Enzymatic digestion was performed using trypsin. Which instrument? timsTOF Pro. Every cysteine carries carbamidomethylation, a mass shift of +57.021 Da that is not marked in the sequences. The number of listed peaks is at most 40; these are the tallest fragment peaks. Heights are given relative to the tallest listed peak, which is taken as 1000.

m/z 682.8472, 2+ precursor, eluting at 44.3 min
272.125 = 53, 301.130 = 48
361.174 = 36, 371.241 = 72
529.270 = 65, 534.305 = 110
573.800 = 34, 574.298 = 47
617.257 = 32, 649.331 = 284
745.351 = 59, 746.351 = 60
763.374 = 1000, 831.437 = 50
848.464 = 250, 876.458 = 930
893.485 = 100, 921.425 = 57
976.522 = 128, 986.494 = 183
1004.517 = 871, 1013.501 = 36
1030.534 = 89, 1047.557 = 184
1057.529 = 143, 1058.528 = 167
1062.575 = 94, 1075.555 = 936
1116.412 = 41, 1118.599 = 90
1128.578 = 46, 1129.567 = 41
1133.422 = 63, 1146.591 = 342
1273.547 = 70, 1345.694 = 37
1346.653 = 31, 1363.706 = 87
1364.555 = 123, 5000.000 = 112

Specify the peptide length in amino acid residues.
Its length is 12 residues.

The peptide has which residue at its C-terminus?
Residue: alanine (A).

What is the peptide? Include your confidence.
{"RTIYDNLQAAEA": "99%"}

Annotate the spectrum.
y3-H2O (272.125) | y4 (361.174) | b3 (371.241) | b4 (534.305) | b10^2 (573.800) | b10^2 13C (574.298) | b5 (649.331) | b6-NH3 (746.351) | b6 (763.374) | a7 (848.464) | b7 (876.458) | a8 (976.522) | b8 (1004.517) | a9 (1047.557) | b9-NH3 (1058.528) | b9 (1075.555) | a10 (1118.599) | b10-H2O (1128.578) | b10-NH3 (1129.567) | b10 (1146.591)

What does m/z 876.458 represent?
Peak at m/z 876.458, assigned b7: the first 7 residues (RTIYDNL), charge 1+.

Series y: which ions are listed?
y4.

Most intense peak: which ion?
Assignment for m/z 763.374: b6, i.e. the first 6 residues (RTIYDN), charge 1+.